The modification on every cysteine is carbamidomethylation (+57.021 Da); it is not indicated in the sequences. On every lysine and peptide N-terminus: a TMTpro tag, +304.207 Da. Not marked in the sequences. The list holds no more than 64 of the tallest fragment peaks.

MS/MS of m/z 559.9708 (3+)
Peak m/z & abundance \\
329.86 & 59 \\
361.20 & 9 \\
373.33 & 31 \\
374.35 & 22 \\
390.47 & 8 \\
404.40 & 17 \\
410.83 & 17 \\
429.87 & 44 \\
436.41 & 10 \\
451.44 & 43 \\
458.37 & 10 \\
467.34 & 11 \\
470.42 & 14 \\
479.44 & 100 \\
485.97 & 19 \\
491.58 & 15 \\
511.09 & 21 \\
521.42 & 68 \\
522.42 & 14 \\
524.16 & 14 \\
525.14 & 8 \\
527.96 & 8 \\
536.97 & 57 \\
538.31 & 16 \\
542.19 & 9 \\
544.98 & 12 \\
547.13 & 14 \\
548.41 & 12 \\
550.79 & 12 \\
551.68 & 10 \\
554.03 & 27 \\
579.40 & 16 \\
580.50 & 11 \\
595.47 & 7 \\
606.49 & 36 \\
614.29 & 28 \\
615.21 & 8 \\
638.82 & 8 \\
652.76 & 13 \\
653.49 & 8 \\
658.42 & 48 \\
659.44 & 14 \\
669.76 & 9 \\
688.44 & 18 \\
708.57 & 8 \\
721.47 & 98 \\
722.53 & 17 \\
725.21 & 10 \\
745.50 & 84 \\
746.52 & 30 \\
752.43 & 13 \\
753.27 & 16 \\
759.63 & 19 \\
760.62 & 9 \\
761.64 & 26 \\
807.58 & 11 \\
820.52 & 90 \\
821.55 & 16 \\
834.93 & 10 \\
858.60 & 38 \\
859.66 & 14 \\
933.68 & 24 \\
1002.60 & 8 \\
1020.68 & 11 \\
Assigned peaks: {"374.35": "y3", "521.42": "y4", "658.42": "y5", "329.86": "y5²⁺", "745.50": "y6", "373.33": "y6²⁺", "858.60": "y7", "429.87": "y7²⁺", "479.44": "y8²⁺", "536.97": "y9²⁺", "606.49": "b3", "721.47": "b4", "820.52": "b5", "933.68": "b6", "467.34": "b6²⁺", "1020.68": "b7", "511.09": "b7²⁺", "579.40": "b8²⁺", "688.44": "b10²⁺", "752.43": "b11²⁺", "527.96": "y9-H2O²⁺", "522.42": "y4 iso1", "659.44": "y5 iso1", "722.53": "b4 iso1", "746.52": "y6 iso1", "821.55": "b5 iso1", "859.66": "y7 iso1"}
Ranked matches:
- SVDDVLSHFAQR (0.99)
PTMs: only the fixed ones; Chemical formula: C67[13C]7H117N19[15N]2O23; Monoisotopic mass: 1676.8807 Da; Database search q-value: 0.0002; Measured neutral mass: 1676.891 Da

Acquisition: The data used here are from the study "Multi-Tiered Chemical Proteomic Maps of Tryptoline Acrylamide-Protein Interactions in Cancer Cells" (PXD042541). The sample analysed here came from Homo sapiens. Experimental condition: strain: Ramos; material: cells. The proteins were cleaved with trypsin. The fragmentation method was CID. Fragment tolerance: 0.5 m/z.